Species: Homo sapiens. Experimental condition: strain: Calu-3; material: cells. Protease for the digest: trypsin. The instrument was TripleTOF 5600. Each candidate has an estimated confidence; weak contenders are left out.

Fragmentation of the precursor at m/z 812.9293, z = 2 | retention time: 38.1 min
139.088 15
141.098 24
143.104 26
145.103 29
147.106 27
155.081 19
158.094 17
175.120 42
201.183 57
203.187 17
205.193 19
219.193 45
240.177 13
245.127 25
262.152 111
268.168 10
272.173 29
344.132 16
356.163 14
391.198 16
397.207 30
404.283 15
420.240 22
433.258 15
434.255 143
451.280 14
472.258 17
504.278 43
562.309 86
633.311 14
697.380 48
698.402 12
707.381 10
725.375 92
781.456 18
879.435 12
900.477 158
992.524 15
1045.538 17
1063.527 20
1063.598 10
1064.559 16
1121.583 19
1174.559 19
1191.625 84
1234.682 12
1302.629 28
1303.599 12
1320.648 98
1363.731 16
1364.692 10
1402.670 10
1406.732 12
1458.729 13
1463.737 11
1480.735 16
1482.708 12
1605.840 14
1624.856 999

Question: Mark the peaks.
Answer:
ion	m/z
y1 +R	175.120
y2 +S	262.152
y3 +E	391.198
y4 +I	504.278
y5 +E	633.311
y8 +PGI	900.477
y9 +Y	1063.527
b1 +[+304.2054]-E	434.255
b2 +Q	562.309
b3 +Y	725.375
b5 +PG	879.435
b6 +I	992.524
b7 +E	1121.583
b8 +I	1234.682
b9 +E	1363.731
y1-NH3	158.094
y2-NH3	245.127
y9-H2O	1045.538
y10-NH3	1174.559
b3-H2O	707.381
a3	697.380
precursor	1624.856
int PGIE	397.207

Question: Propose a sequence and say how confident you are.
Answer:
  [+304.2054]-EQYPGIEIESR 99%

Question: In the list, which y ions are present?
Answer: y1, y2, y3, y4, y5, y8 and y9.